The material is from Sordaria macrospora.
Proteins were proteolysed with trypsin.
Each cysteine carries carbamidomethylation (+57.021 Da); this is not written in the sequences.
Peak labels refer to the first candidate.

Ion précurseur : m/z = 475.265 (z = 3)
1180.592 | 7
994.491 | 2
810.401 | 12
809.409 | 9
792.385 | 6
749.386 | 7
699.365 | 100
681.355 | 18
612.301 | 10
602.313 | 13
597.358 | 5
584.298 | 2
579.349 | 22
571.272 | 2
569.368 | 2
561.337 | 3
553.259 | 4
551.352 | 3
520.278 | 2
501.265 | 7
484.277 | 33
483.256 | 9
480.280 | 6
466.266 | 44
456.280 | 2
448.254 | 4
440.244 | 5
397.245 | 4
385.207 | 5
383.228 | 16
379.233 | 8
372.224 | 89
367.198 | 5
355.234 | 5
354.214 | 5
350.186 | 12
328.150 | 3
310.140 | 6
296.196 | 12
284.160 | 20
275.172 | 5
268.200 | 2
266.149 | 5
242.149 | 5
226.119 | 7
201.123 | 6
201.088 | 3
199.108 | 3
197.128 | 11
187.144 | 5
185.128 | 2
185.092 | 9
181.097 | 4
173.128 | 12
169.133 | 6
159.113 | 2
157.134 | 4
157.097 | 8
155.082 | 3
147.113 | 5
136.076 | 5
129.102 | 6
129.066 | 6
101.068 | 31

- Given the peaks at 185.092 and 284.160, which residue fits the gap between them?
  That is a gap of 99.068, so it matches valine (V) (residue mass 99.068).

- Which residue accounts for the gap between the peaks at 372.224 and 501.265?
  The difference is 129.041, which corresponds to glutamate (E), residue mass 129.043.

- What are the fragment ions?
  147.113 [y(1)+ +K], 275.172 [y(3)+ +GA], 372.224 [y(4)+ +P], 501.265 [y(5)+ +E], 602.313 [y(6)+ +T], 699.365 [y(7)+ +P], 350.186 [y(7)++], 185.092 [b(2)+ +SP], 284.160 [b(3)+ +V], 383.228 [b(4)+ +V], 484.277 [b(5)+ +T], 597.358 [b(6)+ +I], 129.102 [y(1)-H2O+], 201.123 [y(2)-NH3+], 354.214 [y(4)-H2O+], 483.256 [y(5)-H2O+], 584.298 [y(6)-H2O+], 681.355 [y(7)-H2O+], 809.409 [y(8)-H2O+], 810.401 [y(8)-NH3+], 266.149 [b(3)-H2O+], 466.266 [b(5)-H2O+], 579.349 [b(6)-H2O+], 157.097 [a(2)+], 355.234 [a(4)+], 456.280 [a(5)+], 569.368 [a(6)+], 129.066 [internal GA], 155.082 [internal PG], 169.133 [internal PV-CO], 181.097 [internal PT-H2O], 197.128 [internal PV], 199.108 [internal PT], 226.119 [internal QP], 242.149 [internal IQ], 296.196 [internal PVV], 310.140 [internal PTE-H2O], 328.150 [internal PTE], 397.245 [internal PVVT], 553.259 [internal PTEPGA]

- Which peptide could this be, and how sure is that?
  SPVVTIQPTEPGAK
Assignment confidence: very high, 99%